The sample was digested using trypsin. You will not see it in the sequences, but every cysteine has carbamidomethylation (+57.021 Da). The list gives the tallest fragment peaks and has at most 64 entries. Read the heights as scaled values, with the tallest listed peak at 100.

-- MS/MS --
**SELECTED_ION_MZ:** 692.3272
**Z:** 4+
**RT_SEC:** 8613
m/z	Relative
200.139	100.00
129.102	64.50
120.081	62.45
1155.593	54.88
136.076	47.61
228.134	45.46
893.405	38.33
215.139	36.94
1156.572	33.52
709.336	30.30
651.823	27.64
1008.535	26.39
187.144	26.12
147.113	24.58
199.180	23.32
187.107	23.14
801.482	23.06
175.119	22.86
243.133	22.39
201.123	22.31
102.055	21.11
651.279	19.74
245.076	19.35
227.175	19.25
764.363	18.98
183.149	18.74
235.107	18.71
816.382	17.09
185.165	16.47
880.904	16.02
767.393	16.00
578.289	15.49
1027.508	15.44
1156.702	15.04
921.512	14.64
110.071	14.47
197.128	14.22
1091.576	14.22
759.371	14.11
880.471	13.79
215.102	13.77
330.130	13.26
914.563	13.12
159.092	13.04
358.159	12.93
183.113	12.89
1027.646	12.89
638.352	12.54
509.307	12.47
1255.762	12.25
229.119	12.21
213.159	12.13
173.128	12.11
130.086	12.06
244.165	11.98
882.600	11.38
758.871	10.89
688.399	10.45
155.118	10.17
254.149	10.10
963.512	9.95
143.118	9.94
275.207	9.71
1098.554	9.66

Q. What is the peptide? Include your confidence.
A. MKFEDIEIEDVDFGAM[+15.9949]LEESFKK
Reliability: firm, 99%

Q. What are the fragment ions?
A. 129.10 (y1-H2O), 120.08 (F immonium), 893.41 (b7), 709.34 (y12++), 651.82 (y11++), 147.11 (y1), 102.06 (E immonium), 651.28 (b5), 764.36 (b6), 816.38 (y14++), 880.90 (y15++), 767.39 (y6), 578.29 (y10++), 1027.51 (y8), 1091.58 (y10-CH4SO), 759.37 (y13++ M+1), 880.47 (y7), 330.13 (int DVD), 358.16 (int EDI), 638.35 (y5), 509.31 (y4), 130.09 (y1-NH3), 758.87 (y13++), 963.51 (y8-CH4SO), 275.21 (y2), 1098.55 (y9)

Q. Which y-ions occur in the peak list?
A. y1, y2, y4, y5, y6, y7, y8, y9, y10, y11, y12, y13, y14 and y15.

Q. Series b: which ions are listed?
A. b5, b6 and b7.

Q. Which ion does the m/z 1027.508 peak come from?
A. mz=1027.508; ion=y8; description=the last 8 residues (MLEESFKK), charge 1+

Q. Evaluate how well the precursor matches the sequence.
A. Calculated m/z 692.3277 implies an error of -0.7 ppm.